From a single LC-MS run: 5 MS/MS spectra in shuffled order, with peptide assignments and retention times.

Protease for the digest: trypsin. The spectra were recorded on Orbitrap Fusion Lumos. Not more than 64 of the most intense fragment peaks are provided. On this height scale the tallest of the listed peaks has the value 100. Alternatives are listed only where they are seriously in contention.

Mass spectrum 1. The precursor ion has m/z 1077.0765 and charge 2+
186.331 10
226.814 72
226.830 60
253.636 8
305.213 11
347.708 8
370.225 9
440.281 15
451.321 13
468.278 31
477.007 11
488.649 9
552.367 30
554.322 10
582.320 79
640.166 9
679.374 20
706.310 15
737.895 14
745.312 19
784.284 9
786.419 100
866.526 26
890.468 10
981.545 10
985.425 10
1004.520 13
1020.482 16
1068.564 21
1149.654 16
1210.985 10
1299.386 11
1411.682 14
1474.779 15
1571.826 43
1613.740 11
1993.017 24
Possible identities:
  [TMTpro]-YNPPNGGPADTNVTK[TMTpro] - near certain
Peak annotations: {"305.21": "tag ion", "440.28": "a1", "451.32": "y1", "468.28": "b1", "552.37": "y2", "554.32": "a2", "582.32": "b2", "679.37": "b3", "737.90": "y12(2+)", "786.42": "y13(2+)", "866.53": "y5", "890.47": "b5", "981.55": "y6", "1004.52": "b7", "1068.56": "p-NH3(2+)", "1149.65": "y8", "1474.78": "y12", "1571.83": "y13"}
tR = 50.4 min

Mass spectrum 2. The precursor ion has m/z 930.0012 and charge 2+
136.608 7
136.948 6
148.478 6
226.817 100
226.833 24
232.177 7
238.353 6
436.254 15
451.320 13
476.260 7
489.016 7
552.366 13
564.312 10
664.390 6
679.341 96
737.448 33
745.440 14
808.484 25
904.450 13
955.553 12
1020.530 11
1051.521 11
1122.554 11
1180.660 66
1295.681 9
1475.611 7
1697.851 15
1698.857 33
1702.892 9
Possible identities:
  [TMTpro]-MQDPQFAGQTK[TMTpro] - near certain
Peak annotations: {"436.25": "b1", "451.32": "y1", "552.37": "y2", "564.31": "b2", "679.34": "b3", "737.45": "y4", "808.48": "y5", "904.45": "b5", "955.55": "y6", "1051.52": "b6", "1122.55": "b7", "1180.66": "y8", "1295.68": "y9"}
tR = 54.1 min

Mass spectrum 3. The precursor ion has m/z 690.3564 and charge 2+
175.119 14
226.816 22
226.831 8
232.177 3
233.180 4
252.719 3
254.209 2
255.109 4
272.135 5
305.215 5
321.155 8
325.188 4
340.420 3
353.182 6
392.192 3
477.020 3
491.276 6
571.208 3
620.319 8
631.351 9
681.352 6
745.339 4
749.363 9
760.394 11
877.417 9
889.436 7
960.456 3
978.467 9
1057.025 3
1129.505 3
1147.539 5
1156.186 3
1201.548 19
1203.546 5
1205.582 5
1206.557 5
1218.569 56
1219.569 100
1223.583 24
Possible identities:
  [TMTpro]-GEEEQTLNR - near certain
Peak annotations: {"175.12": "y1", "272.14": "y2-NH3", "305.22": "tag ion", "491.28": "b2", "620.32": "b3", "631.35": "y5", "681.35": "p-H2O(2+)", "749.36": "b4", "760.39": "y6", "877.42": "b5", "889.44": "y7", "960.46": "b6-H2O", "978.47": "b6", "1205.58": "b8"}
tR = 31.7 min

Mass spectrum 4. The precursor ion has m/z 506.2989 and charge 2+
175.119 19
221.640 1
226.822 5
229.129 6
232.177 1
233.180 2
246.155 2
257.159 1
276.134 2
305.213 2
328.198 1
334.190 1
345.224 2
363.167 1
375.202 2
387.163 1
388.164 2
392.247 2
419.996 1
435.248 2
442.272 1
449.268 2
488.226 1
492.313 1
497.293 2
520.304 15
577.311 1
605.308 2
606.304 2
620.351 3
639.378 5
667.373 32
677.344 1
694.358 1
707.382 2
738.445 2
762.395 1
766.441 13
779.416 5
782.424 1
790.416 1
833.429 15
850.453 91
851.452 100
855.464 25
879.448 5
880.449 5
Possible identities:
  [TMTpro]-SGAFVAR - near certain
Peak annotations: {"175.12": "y1", "229.13": "y2-NH3", "246.16": "y2", "276.13": "int GAF", "305.21": "tag ion", "328.20": "y3-NH3", "345.22": "y3", "375.20": "int GAFV", "392.25": "b1", "449.27": "b2", "492.31": "a3", "497.29": "p-H2O(2+)", "520.30": "b3", "620.35": "y6", "639.38": "a4", "667.37": "b4", "738.45": "a5", "766.44": "b5"}
tR = 40.8 min

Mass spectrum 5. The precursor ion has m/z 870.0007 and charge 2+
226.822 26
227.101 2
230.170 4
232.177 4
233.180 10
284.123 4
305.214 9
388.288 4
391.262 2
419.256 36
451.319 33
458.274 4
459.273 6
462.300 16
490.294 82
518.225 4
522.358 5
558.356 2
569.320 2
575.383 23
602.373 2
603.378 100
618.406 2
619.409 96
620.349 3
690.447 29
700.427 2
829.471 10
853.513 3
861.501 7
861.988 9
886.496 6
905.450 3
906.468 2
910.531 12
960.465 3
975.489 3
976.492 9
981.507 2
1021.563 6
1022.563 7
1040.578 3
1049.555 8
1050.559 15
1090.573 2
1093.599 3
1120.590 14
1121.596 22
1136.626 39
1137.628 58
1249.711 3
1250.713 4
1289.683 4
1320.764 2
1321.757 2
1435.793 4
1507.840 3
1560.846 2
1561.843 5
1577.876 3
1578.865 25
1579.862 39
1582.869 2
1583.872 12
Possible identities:
  [TMTpro]-NALPEGYAPAK[TMTpro] - near certain
Peak annotations: {"227.10": "int PE", "284.12": "int PEG", "305.21": "tag ion", "391.26": "a1", "419.26": "b1", "451.32": "y1", "462.30": "a2", "490.29": "b2", "518.23": "int PEGYA", "522.36": "y2", "575.38": "a3", "603.38": "b3", "619.41": "y3", "690.45": "y4", "700.43": "b4", "829.47": "b5", "853.51": "y5", "886.50": "b6", "910.53": "y6", "1021.56": "y7-H2O", "1022.56": "y7-H2O iso1", "1049.56": "b7", "1120.59": "b8", "1136.63": "y8", "1249.71": "y9"}
tR = 56.6 min